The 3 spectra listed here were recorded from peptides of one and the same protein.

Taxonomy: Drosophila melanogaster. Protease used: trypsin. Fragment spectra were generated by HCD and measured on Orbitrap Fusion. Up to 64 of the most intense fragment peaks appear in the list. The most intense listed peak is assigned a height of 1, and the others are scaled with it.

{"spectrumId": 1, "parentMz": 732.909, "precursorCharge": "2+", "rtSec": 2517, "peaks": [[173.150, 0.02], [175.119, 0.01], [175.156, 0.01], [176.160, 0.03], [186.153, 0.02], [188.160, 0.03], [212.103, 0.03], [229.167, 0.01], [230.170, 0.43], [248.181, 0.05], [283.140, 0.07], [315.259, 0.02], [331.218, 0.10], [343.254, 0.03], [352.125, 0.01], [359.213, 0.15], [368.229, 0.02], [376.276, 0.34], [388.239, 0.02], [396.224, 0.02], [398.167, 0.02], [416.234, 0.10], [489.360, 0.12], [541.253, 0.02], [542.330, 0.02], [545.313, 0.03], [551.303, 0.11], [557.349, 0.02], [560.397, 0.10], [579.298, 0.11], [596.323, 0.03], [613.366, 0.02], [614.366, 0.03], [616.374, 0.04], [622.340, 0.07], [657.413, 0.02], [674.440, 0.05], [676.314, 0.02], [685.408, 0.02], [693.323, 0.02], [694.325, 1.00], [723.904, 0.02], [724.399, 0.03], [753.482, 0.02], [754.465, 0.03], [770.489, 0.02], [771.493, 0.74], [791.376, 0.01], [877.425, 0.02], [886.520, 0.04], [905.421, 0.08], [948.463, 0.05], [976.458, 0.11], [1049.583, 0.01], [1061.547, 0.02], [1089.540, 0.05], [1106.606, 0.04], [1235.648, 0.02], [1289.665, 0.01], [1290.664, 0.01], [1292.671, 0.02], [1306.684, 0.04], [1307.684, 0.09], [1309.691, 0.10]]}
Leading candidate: [TMT6plex]-EGYDPNAIK[TMT6plex]
Confidence: confident, 99%
Alternatives: none close
Fragment matches: 212.103 int(PN), 230.170 tag ion, 283.140 int(PNA), 331.218 a1, 359.213 b1, 376.276 y1, 388.239 a2, 396.224 int(PNAI), 398.167 int(DPNA), 416.234 b2, 489.360 y2, 551.303 a3, 560.397 y3, 579.298 b3, 657.413 y4-NH3, 674.440 y4, 676.314 b4-H2O, 694.325 b4, 723.904 prec-H2O^2, 724.399 prec-NH3^2, 754.465 y5-NH3, 771.493 y5, 791.376 b5, 877.425 a6, 886.520 y6, 905.421 b6, 948.463 a7, 976.458 b7, 1049.583 y7, 1061.547 a8, 1089.540 b8, 1106.606 y8

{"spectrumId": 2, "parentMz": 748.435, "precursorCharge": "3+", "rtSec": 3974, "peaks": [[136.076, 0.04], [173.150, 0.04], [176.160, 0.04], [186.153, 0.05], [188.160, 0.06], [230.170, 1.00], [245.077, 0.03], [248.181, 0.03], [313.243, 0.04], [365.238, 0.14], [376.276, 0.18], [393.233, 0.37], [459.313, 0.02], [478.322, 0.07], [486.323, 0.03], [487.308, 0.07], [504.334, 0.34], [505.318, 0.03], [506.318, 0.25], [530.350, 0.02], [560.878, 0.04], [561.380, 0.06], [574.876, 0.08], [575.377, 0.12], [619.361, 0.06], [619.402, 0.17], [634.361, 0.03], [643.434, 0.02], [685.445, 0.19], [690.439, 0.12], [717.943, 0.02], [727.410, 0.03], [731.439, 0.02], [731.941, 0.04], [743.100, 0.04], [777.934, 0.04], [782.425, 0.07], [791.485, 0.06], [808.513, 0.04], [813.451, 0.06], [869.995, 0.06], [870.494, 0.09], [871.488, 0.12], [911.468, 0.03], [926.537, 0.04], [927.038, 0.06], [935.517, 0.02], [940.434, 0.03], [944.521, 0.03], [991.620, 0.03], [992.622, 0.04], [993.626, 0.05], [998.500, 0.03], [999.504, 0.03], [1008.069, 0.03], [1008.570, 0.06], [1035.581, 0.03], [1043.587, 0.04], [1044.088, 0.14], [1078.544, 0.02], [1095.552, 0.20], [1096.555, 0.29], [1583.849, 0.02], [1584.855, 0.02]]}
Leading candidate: [TMT6plex]-YILATK[TMT6plex]PSEYDQK[TMT6plex]
Confidence: confident, 99%
Alternatives: none close
Fragment matches: 136.076 Y immonium, 230.170 tag ion, 365.238 a1, 376.276 y1, 393.233 b1, 459.313 int(TK[TMT6plex]), 478.322 a2, 486.323 y2-H2O, 487.308 y2-NH3, 504.334 y2, 506.318 b2, 530.350 int(ATK[TMT6plex]), 574.876 b6^2, 619.361 y3, 619.402 b3, 643.434 int(LATK[TMT6plex]), 690.439 b4, 731.439 b9^2, 782.425 y4, 791.485 b5, 911.468 y5, 998.500 y6, 999.504 y6+i, 1095.552 y7

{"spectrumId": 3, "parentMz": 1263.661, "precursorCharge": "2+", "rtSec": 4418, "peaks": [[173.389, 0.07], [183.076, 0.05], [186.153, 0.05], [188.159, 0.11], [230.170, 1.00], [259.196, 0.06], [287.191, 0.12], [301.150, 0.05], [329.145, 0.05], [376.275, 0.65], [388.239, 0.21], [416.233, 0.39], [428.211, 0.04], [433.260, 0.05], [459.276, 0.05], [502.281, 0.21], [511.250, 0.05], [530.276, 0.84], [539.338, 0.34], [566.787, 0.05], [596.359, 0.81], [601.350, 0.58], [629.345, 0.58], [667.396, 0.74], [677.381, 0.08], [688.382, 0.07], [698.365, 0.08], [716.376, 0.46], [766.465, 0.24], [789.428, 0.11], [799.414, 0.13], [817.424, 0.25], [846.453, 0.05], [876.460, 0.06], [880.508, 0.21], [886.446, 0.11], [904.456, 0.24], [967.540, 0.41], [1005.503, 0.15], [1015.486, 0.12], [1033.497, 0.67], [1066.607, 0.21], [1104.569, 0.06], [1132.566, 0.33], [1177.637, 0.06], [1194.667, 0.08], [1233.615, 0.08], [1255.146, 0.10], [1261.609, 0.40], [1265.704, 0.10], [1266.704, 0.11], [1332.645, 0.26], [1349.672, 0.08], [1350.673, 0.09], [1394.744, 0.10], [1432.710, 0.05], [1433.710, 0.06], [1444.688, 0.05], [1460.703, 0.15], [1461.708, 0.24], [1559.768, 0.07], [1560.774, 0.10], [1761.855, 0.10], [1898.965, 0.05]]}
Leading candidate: [TMT6plex]-GENVSTSEVEAQVSNVAGYK[TMT6plex]
Confidence: confident, 99%
Alternatives: none close
Fragment matches: 230.170 tag ion, 259.196 a1, 287.191 b1, 301.150 int(NVS), 329.145 int(EAQ), 376.275 y1, 388.239 a2, 416.233 b2, 428.211 int(VEAQ), 502.281 a3, 530.276 b3, 539.338 y2, 596.359 y3, 601.350 a4, 629.345 b4, 667.396 y4, 688.382 a5, 698.365 b5-H2O, 716.376 b5, 766.465 y5, 789.428 a6, 799.414 b6-H2O, 817.424 b6, 876.460 a7, 880.508 y6, 886.446 b7-H2O, 904.456 b7, 967.540 y7, 1005.503 a8, 1015.486 b8-H2O, 1033.497 b8, 1066.607 y8, 1104.569 a9, 1132.566 b9, 1177.637 y9-NH3, 1194.667 y9, 1233.615 a10, 1255.146 prec-NH3^2, 1261.609 b10, 1265.704 y10, 1266.704 y10+i, 1332.645 b11, 1394.744 y11, 1432.710 a12, 1433.710 a12+i, 1460.703 b12, 1461.708 b12+i, 1559.768 b13, 1560.774 b13+i

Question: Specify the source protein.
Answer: long-chain-fatty-acid--CoA ligase (Fatp1, E1JHE4).

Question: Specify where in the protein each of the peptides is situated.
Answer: YILATKPSEYDQK (444-456), GENVSTSEVEAQVSNVAGYK (617-636), EGYDPNAIK (708-716).

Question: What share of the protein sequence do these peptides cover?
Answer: 42 of the 746 residues, or 6%.